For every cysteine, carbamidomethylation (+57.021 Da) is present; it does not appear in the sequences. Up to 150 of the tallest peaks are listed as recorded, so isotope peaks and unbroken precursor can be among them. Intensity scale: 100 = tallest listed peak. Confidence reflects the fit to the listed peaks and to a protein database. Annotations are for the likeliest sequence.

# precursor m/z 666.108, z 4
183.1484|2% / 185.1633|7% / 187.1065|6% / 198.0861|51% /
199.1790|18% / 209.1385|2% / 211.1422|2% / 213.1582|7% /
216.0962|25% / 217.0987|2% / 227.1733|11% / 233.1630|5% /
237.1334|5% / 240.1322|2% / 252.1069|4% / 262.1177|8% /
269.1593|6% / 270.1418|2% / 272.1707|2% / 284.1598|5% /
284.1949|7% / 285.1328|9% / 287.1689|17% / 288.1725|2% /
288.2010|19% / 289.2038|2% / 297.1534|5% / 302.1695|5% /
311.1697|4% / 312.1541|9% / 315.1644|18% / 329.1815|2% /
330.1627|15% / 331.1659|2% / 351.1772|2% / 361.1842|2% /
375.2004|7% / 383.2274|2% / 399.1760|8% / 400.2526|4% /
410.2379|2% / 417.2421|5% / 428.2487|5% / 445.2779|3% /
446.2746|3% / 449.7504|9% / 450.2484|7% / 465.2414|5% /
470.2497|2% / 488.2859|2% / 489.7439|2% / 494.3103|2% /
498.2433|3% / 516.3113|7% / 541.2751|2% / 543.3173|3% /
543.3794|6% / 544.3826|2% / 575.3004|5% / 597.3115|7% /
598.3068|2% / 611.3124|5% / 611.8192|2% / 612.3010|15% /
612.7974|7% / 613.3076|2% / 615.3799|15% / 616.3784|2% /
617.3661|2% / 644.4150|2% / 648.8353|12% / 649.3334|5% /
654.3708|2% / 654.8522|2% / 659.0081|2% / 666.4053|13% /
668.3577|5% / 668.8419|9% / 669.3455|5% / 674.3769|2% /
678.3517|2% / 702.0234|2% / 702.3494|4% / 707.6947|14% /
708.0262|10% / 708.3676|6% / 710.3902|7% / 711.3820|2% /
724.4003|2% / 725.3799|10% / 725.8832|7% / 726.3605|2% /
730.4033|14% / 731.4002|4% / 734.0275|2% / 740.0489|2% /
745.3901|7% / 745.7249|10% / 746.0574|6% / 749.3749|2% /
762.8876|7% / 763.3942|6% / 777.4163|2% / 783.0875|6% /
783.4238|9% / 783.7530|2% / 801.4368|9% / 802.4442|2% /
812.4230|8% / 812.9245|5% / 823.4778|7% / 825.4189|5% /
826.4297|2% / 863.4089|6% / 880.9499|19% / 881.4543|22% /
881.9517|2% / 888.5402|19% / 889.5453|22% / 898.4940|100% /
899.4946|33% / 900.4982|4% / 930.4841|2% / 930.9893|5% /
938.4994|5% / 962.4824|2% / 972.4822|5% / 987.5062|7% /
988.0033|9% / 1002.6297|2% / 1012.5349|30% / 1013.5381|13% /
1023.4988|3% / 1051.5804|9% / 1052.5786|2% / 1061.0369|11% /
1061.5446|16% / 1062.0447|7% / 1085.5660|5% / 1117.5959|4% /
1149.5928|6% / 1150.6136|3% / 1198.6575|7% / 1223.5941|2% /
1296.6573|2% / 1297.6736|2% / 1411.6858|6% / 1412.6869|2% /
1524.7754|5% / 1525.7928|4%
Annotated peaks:
898.4940,y(8)
198.0861,b(3)-H2O
899.4946,y(8)+i
1012.5349,y(9)
216.0962,b(3)
881.4543,y(15)(2+)+i
288.2010,y(2)
880.9499,y(15)(2+)
315.1644,b(4)
199.1790,int. LI-CO
287.1689,a(4)
1061.5446,y(18)(2+)+i
615.3799,y(5)
730.4033,y(6)
707.6947,y(18)(3+)
1013.5381,y(9)+i
648.8353,y(11)(2+)
227.1733,int. LI
1061.0369,y(18)(2+)
745.7249,y(19)(3+)+i
708.0262,y(18)(3+)+i
449.7504,y(8)(2+)
783.4238,y(7)-H2O
285.1328,int. FH
988.0033,y(17)(2+)+i
801.4368,y(7)
812.4230,y(14)(2+)
262.1177,int. FN
399.1760,int. FHN
745.3901,y(19)(3+)
185.1633,int. VL-CO
987.5062,y(17)(2+)
450.2484,y(8)(2+)+i
762.8876,y(13)(2+)
375.2004,int. IFN
284.1949,int. AVL
516.3113,y(4)
213.1582,int. VL
1062.0447,y(18)(2+)+2i
746.0574,y(19)(3+)+2i
1149.5928,y(10)
1411.6858,y(12)
763.3942,y(13)(2+)+i
783.0875,y(20)(3+)
465.2414,int. HVID
297.1534,b(4)-H2O
575.3004,y(10)(2+)
417.2421,y(3)
812.9245,y(14)(2+)+i
930.9893,b(17)(2+)
1524.7754,y(13)
237.1334,int. VH
649.3334,y(11)(2+)+i
428.2487,b(5)
252.1069,int. HN
400.2526,a(5)
900.4982,y(8)+2i
731.4002,y(6)+i
498.2433,int. FNVH
1296.6573,y(11)
289.2038,y(2)+i
410.2379,b(5)-H2O
1412.6869,y(12)+i
881.9517,y(15)(2+)+2i
351.1772,int. NVH
488.2859,int. LIFN
217.0987,b(3)+i
361.1842,int. FNV
930.4841,y(16)(2+)
616.3784,y(5)+i
288.1725,a(4)+i
802.4442,y(7)+i
209.1385,int. VH-CO
Sequence: GSAVLIFNVHVIDFHNPADVVEIR (confidence 0.99)
Calculated mass: 2660.4075 Da
Neutral mass: 2660.403 Da
Stretches of unproven order: G1-A3, I23-R24

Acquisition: The sample derives from Homo sapiens. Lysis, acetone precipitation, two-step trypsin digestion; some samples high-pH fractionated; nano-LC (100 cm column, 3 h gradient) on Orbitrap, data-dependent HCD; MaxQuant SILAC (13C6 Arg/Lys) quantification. Conditions of this sample: strain: HCA2-hTert; material: primary fibroblasts; genotype: wild type; treatment: heavy SILAC labeling (13C6 Arg, 13C6 Lys); time: 4 days of labeling; medium: SILAC MEM with 15% dialyzed FBS; setting: confluent quiescent culture; fraction: 7. Spectra were acquired by HCD fragmentation.